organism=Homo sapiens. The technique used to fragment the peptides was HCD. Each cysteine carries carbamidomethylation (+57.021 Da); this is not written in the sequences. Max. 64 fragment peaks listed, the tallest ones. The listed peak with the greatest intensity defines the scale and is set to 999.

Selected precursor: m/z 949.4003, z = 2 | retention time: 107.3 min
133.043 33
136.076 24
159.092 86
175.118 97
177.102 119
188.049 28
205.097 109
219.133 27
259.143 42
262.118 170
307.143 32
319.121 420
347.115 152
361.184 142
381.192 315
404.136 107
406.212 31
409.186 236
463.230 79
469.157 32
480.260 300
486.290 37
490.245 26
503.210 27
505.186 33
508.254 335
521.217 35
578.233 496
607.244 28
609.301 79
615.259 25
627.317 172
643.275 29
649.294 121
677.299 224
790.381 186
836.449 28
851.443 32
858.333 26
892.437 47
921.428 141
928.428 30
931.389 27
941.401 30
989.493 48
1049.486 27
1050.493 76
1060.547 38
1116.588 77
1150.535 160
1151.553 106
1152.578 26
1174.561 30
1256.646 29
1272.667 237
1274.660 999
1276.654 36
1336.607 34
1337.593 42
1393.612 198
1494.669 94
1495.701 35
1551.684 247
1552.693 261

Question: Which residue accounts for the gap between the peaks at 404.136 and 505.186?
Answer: Observed difference: 101.050. Matching residue: threonine (T). Residue mass: 101.048.

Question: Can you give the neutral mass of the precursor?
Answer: It is 1896.786 Da, since (m/z − 1.00728) × 2 gives that value.

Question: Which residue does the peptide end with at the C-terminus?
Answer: Arginine, i.e. R.

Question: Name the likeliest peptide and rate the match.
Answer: CWGTGGETQMLVGCADR (0.99)

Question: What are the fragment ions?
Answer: y5 578.233 | a2 319.121 | y15 M+1 1552.693 | y15 1551.684 | y6 677.299 | y13 1393.612 | y7 790.381 | y10 1150.535 | b2 347.115 | y3 361.184 | y8 921.428 | b3 404.136 | y1 175.118 | y14 1494.669 | immonium W 159.092 | y4 521.217 | y12 1336.607 | b4 505.186 | a1 133.043 | y9 1049.486 | y4-H2O 503.210

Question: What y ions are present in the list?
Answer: y1, y3, y4, y5, y6, y7, y8, y9, y10, y12, y13, y14 and y15.

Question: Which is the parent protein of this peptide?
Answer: WD repeat-containing protein 74 (WDR74, Q6RFH5), residues 49 to 65.

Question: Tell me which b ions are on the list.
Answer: b2, b3 and b4.